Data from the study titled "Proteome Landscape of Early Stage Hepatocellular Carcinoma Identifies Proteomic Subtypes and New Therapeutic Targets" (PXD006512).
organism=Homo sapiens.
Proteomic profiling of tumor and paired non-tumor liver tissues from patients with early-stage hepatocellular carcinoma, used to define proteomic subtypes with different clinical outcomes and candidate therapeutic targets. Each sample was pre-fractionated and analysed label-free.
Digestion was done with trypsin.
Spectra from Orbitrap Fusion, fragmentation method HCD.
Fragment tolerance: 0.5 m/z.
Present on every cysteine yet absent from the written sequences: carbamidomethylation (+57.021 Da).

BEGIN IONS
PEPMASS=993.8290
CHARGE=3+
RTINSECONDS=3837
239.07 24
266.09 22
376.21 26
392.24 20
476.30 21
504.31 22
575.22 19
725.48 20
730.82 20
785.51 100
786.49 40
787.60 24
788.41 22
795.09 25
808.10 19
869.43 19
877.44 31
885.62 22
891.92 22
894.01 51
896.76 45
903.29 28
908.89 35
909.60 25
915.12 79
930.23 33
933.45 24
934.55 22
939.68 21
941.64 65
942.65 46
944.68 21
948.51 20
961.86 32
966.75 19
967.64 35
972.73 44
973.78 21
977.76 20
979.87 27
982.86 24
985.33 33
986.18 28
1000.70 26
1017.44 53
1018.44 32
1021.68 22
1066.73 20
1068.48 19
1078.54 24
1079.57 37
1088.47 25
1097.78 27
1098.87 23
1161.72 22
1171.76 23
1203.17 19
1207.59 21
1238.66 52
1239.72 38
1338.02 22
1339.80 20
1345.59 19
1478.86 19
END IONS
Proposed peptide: THHQAVNFNIFEGM[Oxidation]VCHGVPLVTISR (prob. 0.99)
Elemental formula: C131H203N39O37S2 | Monoisotopic mass: 2978.4644 Da | Error: +0.3 ppm | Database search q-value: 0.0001 | Protein: Dihydropyrimidinase (DPYS, Q14117) | Position in protein: 418-443 | Species: Homo sapiens | Stretches of unproven order: T1-H2, A5-I10, F11-V15, G18-V19, P20-V22, T23-R26
Peak identities: y7 (785.51); y9 (941.64); y11 (1238.66); y9 M+1 (942.65); y7 M+1 (786.49); y11 M+1 (1239.72); b3 (376.21); y16++ (909.60); b2 (239.07); y10 (1078.54); b4 (504.31); y4 (476.30); b5 or y5 (575.22); y21++ or b21++ (1203.17)